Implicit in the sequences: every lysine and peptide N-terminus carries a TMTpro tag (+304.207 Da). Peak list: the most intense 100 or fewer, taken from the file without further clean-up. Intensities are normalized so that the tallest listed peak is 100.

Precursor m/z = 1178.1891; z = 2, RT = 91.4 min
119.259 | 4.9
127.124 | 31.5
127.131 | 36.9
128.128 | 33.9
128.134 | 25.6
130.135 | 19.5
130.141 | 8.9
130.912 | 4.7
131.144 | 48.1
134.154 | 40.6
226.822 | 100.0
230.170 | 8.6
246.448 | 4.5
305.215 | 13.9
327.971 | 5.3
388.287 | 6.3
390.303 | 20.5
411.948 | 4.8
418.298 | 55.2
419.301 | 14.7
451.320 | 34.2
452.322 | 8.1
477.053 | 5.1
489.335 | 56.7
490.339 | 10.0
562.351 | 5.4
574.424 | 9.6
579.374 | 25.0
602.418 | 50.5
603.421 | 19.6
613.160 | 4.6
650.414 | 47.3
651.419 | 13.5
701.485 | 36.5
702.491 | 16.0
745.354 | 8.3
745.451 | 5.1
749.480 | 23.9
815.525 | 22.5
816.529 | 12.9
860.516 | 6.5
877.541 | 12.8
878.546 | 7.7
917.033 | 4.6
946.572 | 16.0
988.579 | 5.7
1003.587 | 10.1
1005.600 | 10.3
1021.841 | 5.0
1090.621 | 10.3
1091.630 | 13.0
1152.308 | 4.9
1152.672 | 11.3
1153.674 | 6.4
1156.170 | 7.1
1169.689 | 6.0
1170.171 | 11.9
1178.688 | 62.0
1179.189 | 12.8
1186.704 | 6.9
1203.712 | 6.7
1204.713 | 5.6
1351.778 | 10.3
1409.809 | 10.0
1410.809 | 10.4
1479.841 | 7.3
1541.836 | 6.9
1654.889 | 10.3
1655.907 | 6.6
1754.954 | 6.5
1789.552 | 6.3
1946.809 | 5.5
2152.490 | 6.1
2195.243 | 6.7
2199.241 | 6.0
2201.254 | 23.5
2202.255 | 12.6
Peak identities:
mz,ion
127.124,reporter ion
127.131,reporter ion
128.128,reporter ion
128.134,reporter ion
130.135,reporter ion
130.141,reporter ion
131.144,reporter ion
134.154,reporter ion
305.215,tag ion
390.303,a1+
418.298,b1+
419.301,b1+ M+1
451.320,y1+
452.322,y1+ M+1
489.335,b2+
490.339,b2+ M+1
562.351,y2-NH3+
574.424,a3+
579.374,y2+
602.418,b3+
603.421,b3+ M+1
650.414,y3+
651.419,y3+ M+1
701.485,b4+
702.491,b4+ M+1
749.480,y4+
815.525,b5+
816.529,b5+ M+1
860.516,y5-NH3+
877.541,y5+
878.546,y5+ M+1
946.572,b6+
988.579,y6-NH3+
1003.587,b7+
1005.600,y6+
1090.621,b8+
1091.630,b8+ M+1
1152.672,y7+
1153.674,y7+ M+1
1169.689,p-NH3++
1203.712,b9+
1204.713,b9+ M+1
1409.809,y10+
1410.809,y10+ M+1
1654.889,y12+
Best match: IAIVNMGSLFQQVAQK - firm
Modified residues: only the fixed ones
Chemical formula: C94[13C]14H181N23[15N]4O28S
Residues the ladder does not order: none

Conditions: Enzyme: trypsin. The peptides were measured on Orbitrap Fusion Lumos.